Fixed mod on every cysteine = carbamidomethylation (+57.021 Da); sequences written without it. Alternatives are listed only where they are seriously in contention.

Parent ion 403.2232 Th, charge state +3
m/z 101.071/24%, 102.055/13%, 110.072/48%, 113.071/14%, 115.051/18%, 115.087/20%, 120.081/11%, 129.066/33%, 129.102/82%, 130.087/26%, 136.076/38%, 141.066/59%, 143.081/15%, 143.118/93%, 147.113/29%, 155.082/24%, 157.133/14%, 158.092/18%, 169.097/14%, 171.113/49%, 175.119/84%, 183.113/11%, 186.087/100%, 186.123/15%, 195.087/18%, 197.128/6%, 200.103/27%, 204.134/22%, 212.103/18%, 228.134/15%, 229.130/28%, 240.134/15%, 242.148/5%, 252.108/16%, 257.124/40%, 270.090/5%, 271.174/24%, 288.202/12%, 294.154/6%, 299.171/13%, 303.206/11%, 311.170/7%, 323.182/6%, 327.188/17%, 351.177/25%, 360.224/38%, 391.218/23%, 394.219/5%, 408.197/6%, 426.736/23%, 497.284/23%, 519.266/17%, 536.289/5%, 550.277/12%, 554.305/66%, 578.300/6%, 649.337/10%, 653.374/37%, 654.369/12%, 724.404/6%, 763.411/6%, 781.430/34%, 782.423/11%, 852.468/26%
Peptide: GGAAVAGAVGHGVGK, 99%
Formula: C51H86N18O16
Theoretical neutral mass: 1206.6469 Da
Bonds covered: 13 of 14
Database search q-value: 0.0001
Organism: Neurospora crassa
Precursor neutral mass: 1206.648 Da
Fragment matches:
* 147.113 = y1
* 204.134 = y2
* 303.206 = y3
* 360.224 = y4
* 497.284 = y5
* 554.305 = y6
* 653.374 = y7
* 327.188 = y7 2+
* 724.404 = y8
* 781.430 = y9
* 391.218 = y9 2+
* 852.468 = y10
* 426.736 = y10 2+
* 115.051 = b2
* 186.087 = b3
* 257.124 = b4
* 129.102 = y1-H2O
* 130.087 = y1-NH3
* 186.123 = y2-H2O
* 158.092 = a3
* 229.130 = a4
* 200.103 = internal GAA
* 228.134 = internal VAG
* 242.148 = internal AAV
* 252.108 = internal GHG
* 294.154 = internal VGH
* 299.171 = internal GAAV
* 351.177 = internal VGHG
* 110.072 = imm. H

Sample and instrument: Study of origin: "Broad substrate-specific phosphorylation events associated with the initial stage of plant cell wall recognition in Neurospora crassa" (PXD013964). organism=Neurospora crassa. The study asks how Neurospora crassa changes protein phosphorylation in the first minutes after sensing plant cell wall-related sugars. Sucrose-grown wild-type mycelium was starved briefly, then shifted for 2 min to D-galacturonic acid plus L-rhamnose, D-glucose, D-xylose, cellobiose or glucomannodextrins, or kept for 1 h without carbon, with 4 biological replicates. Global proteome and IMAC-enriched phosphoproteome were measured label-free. Sample conditions: strain: FGSC 2489; genotype: wild type; medium: Vogel's salts, pre-grown on 2% sucrose; treatment: glucomannodextrins; dose: 2 mM; time: 2 minute. The proteins had been digested by trypsin. The mass spectrometer was Q Exactive.